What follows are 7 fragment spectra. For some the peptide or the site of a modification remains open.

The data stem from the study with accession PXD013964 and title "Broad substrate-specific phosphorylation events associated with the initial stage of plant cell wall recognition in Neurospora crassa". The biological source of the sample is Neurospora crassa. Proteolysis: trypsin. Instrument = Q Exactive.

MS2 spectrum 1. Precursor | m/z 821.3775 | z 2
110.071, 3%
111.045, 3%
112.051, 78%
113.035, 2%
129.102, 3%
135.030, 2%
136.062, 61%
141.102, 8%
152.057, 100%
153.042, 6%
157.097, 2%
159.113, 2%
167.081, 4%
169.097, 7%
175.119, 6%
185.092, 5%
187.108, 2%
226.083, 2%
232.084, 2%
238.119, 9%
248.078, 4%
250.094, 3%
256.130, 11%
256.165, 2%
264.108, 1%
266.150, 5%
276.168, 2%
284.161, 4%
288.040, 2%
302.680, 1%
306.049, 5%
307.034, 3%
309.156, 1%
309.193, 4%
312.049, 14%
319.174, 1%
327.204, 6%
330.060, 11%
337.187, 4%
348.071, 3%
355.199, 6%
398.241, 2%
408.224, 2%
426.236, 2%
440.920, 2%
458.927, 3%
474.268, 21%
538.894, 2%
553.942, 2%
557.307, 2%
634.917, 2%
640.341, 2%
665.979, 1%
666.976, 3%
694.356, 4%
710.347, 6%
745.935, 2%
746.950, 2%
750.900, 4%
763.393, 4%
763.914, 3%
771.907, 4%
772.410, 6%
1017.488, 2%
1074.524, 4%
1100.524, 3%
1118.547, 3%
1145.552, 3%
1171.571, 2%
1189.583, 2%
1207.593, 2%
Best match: APSVAGSNTTTT[Phospho]PTTR, probability 0.70; or APSVAGS[Phospho]NTTTTPTTR, probability 0.10; or APSVAGSNTT[Phospho]TTPTTR, probability 0.05; or APSVAGSNT[Phospho]TTTPTTR, probability 0.05
Peaks accounted for, taking the likeliest candidate: 474.268 [y4], 256.130 [b3], 238.119 [b3-H2O], 141.102 [a2], 169.097 [b2], 327.204 [a4], 355.199 [b4], 175.119 [y1], 337.187 [b4-H2O], 1118.547 [y11-H3PO4], 398.241 [a5], 557.307 [y5-H3PO4], 1189.583 [y12-H3PO4], 426.236 [b5], 408.224 [b5-H2O], 276.168 [y2]

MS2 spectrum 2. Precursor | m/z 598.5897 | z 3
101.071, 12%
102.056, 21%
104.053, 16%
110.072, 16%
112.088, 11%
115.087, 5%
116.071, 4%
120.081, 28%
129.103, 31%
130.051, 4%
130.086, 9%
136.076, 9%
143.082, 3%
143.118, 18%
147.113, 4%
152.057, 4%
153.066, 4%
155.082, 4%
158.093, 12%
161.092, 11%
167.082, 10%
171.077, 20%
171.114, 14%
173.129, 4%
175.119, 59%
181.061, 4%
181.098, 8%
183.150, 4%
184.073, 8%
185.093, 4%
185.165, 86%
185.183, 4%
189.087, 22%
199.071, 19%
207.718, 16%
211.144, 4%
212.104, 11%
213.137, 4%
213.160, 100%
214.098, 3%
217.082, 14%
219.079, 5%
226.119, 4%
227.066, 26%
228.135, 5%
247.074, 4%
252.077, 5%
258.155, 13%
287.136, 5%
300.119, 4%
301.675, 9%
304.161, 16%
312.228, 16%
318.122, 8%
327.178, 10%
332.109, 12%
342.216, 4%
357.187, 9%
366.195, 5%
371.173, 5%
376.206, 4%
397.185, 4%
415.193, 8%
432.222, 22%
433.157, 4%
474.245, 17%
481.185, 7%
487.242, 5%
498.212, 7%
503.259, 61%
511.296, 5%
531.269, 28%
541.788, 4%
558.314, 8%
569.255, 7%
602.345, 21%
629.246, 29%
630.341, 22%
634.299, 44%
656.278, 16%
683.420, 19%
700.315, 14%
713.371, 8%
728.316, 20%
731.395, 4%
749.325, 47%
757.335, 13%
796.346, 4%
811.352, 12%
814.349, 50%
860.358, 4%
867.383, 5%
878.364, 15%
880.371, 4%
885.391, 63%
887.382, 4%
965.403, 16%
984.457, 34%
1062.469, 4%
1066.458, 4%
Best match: RTS[Phospho]FGVTSEDMAQER, probability 0.90; or RT[Phospho]SFGVTSEDMAQER, probability 0.10
Peaks accounted for, taking the likeliest candidate: 503.259 [y4], 175.119 [y1], 749.325 [y6], 634.299 [y5], 629.246 [b5], 531.269 [b5-H3PO4], 120.081 [F immonium], 432.222 [y3], 630.341 [b6-H3PO4], 102.056 [E immonium], 728.316 [b6], 474.245 [b4-H3PO4], 104.053 [M immonium], 304.161 [y2], 965.403 [y8], 878.364 [y7], 700.315 [a6], 258.155 [b2], 811.352 [b7-H2O], 158.093 [y1-NH3], 332.109 [int. SED], 101.071 [Q immonium], 112.088 [R-NH3 immonium], 327.178 [b3-H3PO4], 415.193 [y3-NH3], 366.195 [b7-H3PO4++], 287.136 [y2-NH3], 433.157 [int. TSED], 860.358 [y7-H2O], 1066.458 [y9], 731.395 [b7-H3PO4]

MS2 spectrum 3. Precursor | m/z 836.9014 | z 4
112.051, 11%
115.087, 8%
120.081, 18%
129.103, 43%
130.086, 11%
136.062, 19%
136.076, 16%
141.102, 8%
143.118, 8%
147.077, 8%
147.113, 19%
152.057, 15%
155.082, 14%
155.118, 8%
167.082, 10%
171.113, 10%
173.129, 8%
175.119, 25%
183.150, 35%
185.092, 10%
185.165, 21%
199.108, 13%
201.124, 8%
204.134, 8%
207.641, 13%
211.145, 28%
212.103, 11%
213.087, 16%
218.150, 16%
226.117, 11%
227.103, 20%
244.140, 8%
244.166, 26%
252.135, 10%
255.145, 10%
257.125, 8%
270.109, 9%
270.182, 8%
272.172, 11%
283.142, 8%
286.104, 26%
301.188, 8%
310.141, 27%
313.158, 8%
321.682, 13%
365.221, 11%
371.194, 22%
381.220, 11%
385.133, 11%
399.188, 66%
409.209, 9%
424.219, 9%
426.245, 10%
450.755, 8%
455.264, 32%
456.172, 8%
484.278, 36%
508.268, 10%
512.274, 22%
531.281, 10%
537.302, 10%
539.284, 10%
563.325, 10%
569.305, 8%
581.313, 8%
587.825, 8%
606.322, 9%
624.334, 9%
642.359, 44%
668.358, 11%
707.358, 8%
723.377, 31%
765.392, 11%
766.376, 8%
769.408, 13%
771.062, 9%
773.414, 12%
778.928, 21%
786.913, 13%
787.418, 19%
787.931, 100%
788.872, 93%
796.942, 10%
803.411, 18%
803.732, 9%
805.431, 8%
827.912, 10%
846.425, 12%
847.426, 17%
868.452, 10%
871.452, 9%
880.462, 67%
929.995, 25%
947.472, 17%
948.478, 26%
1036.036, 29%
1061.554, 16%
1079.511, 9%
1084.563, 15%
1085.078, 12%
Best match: SISGPIS[Phospho]PGDDAPPDVPNTRPPAASPEPSSVPR, probability 0.45; or SIS[Phospho]GPISPGDDAPPDVPNTRPPAASPEPSSVPR, probability 0.35; or S[Phospho]ISGPISPGDDAPPDVPNTRPPAASPEPSSVPR, probability 0.10
Peaks accounted for, taking the likeliest candidate: 880.462 [y17++], 642.359 [y6], 723.377 [y21+++], 1036.036 [y20++], 175.119 [y1], 929.995 [y18++], 1084.563 [y21++], 321.682 [y6++], 272.172 [y2], 537.302 [b6-H2O], 255.145 [y2-NH3], 868.452 [y8], 624.334 [b7-H3PO4], 1079.511 [b12-H3PO4], 871.452 [y17-H2O++], 424.219 [b5-H2O], 201.124 [b2], 173.129 [a2]

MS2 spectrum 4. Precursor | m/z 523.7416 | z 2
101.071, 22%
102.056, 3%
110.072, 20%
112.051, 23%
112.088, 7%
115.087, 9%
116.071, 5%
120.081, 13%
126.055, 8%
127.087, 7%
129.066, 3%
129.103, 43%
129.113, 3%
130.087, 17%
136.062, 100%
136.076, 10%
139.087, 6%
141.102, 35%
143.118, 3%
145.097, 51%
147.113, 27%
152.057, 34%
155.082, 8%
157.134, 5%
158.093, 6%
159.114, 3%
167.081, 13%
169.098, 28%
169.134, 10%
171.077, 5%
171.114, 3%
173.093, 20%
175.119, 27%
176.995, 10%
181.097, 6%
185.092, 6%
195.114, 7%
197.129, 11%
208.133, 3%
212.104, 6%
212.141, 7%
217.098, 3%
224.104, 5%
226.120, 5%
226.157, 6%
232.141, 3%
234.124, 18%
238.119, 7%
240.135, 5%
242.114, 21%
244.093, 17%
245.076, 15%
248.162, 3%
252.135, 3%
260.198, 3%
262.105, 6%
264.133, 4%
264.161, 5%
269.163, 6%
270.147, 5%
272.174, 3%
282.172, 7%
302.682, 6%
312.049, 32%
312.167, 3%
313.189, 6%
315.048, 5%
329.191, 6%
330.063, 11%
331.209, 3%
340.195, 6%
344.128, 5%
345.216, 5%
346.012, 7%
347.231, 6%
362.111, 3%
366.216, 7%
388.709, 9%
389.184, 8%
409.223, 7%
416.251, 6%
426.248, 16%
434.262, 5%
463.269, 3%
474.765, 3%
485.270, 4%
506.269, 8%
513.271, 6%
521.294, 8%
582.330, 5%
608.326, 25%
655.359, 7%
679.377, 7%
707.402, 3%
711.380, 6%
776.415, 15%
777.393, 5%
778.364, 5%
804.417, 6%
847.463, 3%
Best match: TAS[Phospho]VSSSSLK, probability 0.99
Peaks accounted for: 145.097 [a2], 129.103 [y1-H2O], 147.113 [y1], 608.326 [y6], 242.114 [b3-H3PO4], 173.093 [b2], 130.087 [y1-NH3], 244.093 [int. SSS-H2O], 776.415 [y8-H3PO4], 388.709 [y8-H3PO4++], 155.082 [b2-H2O], 521.294 [y5], 262.105 [int. SSS], 347.231 [y3], 416.251 [y4-H2O], 434.262 [y4], 707.402 [y7], 260.198 [y2], 847.463 [y9-H3PO4]

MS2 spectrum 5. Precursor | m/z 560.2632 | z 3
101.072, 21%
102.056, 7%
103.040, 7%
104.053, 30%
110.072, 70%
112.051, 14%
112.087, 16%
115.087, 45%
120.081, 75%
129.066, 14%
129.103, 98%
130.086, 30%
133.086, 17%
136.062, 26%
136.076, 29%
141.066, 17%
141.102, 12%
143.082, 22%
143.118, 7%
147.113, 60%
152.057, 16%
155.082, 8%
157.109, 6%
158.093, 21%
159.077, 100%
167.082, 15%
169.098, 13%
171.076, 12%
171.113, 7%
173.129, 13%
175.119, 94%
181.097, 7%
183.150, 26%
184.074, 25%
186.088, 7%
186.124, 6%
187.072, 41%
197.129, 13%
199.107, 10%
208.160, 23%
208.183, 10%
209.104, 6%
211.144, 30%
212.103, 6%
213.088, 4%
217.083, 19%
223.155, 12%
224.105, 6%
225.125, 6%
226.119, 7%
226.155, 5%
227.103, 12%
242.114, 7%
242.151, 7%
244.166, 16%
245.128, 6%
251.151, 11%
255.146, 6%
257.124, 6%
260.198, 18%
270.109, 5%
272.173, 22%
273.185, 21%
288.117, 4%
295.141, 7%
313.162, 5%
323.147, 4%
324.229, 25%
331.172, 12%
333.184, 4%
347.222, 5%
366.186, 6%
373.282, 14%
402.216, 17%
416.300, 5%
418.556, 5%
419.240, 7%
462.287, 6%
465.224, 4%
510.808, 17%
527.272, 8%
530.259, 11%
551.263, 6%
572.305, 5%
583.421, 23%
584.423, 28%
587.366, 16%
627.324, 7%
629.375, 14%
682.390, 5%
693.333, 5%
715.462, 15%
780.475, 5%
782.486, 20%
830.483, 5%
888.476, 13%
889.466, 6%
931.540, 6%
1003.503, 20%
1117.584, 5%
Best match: AANAHLDMS[Phospho]TGNLKR, probability 0.60; or AANAHLDMST[Phospho]GNLKR, probability 0.40
Peaks accounted for, taking the likeliest candidate: 175.119 [y1], 110.072 [H immonium], 115.087 [a2], 104.053 [M immonium], 143.082 [b2], 158.093 [y1-NH3], 1003.503 [y9-H3PO4], 587.366 [y5], 112.087 [R-NH3 immonium], 888.476 [y8-H3PO4], 627.324 [y11-H3PO4++], 257.124 [b3], 157.109 [y1-H2O], 224.105 [b5-H2O++], 416.300 [y3], 693.333 [b7], 323.147 [int. NAH], 465.224 [b5]

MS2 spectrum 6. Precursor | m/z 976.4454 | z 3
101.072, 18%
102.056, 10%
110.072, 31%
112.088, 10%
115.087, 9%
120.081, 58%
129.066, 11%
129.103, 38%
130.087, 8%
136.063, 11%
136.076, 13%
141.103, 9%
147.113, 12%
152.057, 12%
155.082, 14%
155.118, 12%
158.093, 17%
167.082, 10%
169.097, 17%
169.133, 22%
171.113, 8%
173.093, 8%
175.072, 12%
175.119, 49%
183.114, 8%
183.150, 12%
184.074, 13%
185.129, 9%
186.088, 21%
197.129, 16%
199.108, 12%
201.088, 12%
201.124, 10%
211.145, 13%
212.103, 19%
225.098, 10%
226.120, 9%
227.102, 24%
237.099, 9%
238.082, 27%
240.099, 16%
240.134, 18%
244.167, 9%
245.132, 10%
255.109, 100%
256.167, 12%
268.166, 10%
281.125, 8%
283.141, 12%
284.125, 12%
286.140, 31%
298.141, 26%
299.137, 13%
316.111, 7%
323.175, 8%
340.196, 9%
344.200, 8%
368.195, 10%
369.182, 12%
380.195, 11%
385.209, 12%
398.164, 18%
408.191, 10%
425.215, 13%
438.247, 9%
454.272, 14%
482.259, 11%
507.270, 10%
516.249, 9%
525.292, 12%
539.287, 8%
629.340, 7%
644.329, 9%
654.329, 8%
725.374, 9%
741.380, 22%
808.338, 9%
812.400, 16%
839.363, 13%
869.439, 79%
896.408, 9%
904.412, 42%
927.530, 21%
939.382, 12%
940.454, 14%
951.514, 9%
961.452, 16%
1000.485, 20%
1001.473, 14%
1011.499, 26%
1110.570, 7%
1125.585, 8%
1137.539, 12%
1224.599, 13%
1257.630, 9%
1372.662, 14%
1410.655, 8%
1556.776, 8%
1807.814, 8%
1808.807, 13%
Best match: SSTQS[Phospho]TADEAELAAIDFVAQSAEHNVR, probability 0.40; or SST[Phospho]QSTADEAELAAIDFVAQSAEHNVR, probability 0.20; or SSTQST[Phospho]ADEAELAAIDFVAQSAEHNVR, probability 0.15; or S[Phospho]STQSTADEAELAAIDFVAQSAEHNVR, probability 0.10
Peaks accounted for, taking the likeliest candidate: 120.081 [F immonium], 175.119 [y1], 110.072 [H immonium], 1011.499 [y9], 101.072 [Q immonium], 158.093 [y1-NH3], 812.400 [y7], 1372.662 [y12], 940.454 [y8], 525.292 [y4], 175.072 [b2], 102.056 [E immonium], 112.088 [R-NH3 immonium], 1257.630 [y11], 725.374 [y6], 654.329 [y5], 1556.776 [y14], 1110.570 [y10]

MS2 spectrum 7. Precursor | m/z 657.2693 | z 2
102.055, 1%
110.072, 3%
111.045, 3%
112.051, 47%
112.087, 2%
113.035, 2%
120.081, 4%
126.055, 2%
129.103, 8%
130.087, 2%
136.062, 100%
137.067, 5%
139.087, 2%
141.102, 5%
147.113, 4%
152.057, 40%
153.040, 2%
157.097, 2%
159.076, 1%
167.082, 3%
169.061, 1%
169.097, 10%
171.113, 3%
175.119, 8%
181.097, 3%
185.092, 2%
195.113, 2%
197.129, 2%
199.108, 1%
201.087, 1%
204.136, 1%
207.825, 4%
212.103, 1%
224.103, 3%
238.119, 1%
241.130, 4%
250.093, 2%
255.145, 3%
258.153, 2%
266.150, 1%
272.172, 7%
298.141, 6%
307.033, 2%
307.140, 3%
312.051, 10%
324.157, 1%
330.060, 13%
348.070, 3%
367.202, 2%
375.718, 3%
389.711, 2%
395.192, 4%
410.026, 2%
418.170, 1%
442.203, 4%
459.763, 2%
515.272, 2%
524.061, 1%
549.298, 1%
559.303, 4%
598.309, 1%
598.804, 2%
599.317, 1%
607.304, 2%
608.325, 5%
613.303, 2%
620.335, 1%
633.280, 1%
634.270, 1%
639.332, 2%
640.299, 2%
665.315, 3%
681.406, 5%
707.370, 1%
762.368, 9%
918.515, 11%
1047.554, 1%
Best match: EGS[Phospho]PTPPEYEK, probability 0.65; or EGSPT[Phospho]PPEYEK, probability 0.20
Peaks accounted for, taking the likeliest candidate: 762.368 [y6], 129.103 [y1-H2O], 147.113 [y1], 665.315 [y5], 130.087 [y1-NH3], 159.076 [a2], 102.055 [a1], 324.157 [y5-H2O++], 169.061 [b2-H2O]